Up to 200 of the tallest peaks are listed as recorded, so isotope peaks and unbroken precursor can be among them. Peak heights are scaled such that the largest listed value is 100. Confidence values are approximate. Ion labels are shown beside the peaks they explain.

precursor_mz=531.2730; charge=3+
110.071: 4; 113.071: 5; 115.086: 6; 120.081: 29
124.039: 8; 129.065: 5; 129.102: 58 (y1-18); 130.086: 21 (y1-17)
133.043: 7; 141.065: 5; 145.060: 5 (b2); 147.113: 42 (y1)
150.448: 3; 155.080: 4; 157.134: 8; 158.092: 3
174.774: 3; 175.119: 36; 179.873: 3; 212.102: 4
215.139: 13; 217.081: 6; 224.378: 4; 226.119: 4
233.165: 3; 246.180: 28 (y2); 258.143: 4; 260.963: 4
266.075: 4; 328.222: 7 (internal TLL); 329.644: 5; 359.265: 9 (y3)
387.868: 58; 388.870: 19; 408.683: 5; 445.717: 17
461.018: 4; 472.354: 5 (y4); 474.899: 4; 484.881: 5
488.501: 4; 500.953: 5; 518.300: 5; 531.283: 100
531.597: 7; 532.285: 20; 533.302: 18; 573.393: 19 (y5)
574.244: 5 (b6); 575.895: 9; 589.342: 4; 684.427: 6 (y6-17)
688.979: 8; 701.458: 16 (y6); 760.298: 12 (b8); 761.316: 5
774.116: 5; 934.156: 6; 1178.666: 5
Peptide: GSDKDAEGMQTLLVK - 99%
Modifications: none; Precursor error: +3.0 ppm; From protein: Caspase 3 (TRIADDRAFT_16213, B3S1J4); Observed mass: 1590.797 Da; Residues whose order the peaks leave open: G1-S2, D3-A6, E7-G8

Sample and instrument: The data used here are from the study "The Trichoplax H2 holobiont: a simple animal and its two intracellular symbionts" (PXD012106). The analysed material came from Trichoplax sp. H2. Sample conditions: material: whole animals. Digestion of the proteins employed trypsin. Acquisition: HCD on Q Exactive.